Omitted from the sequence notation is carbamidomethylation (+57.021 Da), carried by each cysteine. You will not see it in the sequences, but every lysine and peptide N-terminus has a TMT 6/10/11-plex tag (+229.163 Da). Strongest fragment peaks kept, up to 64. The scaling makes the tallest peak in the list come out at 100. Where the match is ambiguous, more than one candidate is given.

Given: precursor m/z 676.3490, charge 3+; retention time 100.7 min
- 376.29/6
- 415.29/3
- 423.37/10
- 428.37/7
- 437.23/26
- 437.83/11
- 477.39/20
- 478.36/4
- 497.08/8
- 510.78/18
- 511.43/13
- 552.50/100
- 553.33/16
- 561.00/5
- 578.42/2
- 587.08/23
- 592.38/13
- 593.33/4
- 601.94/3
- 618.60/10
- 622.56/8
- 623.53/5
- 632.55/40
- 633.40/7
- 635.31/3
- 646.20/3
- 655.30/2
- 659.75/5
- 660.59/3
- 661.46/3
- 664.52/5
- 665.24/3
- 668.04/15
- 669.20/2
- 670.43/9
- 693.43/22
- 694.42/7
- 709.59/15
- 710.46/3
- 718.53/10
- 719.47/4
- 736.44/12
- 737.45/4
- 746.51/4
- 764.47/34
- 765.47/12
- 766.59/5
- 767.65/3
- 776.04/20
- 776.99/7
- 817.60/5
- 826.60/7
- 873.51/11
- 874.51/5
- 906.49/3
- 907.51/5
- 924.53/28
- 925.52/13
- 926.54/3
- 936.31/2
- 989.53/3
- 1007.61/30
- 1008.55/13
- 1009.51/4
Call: EIYTHFT(-h2o)CATDTK (fairly confident, 90%)
Modifications: dehydration on T7 | Molecular formula: C85[13C]8H141N19[15N]2O27S | Theoretical neutral mass: 2026.0236 Da | Precursor error: +0.8 ppm | Intensity explained: 70% | Measured neutral mass: 2026.025 Da
Peaks accounted for:
- b7²⁺, 552.50
- b8²⁺, 632.55
- y5, 764.47
- y7, 1007.61
- y6, 924.53
- b5²⁺, 437.23
- y4, 693.43
- y2, 477.39
- b11²⁺, 776.04
- b6²⁺, 510.78
- b10-H2O²⁺, 709.59
- b9²⁺, 668.04
- y7 M+1, 1008.55
- y3, 592.38
- y6 M+1, 925.52
- b4, 736.44
- y5 M+1, 765.47
- b5, 873.51
- b10²⁺ or b4-H2O, 718.53
- precursor-H2O³⁺, 670.43
- y4 M+1, 694.42
- y1, 376.29
- b5 M+1, 874.51
- y2 M+1, 478.36
- y3 M+1, 593.33
- b4 M+1, 737.45
- b3, 635.31

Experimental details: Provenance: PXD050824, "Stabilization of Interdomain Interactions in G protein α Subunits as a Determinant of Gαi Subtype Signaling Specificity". The sample was prepared from Homo sapiens. Proximity-labeling proteomics compared the interaction partners of the closely related G protein subunits Gαi1 and Gαi2 to explain why Gαi1 engages targets such as PDZ-RhoGEF more strongly. Labeled proteins were digested on bead, multiplexed with TMT 11-plex and fractionated, so each run mixes all conditions. The digesting enzyme was trypsin. Instrument used: Orbitrap Fusion. Fragmentation used: CID. Fragment m/z values are accurate only to about 0.5.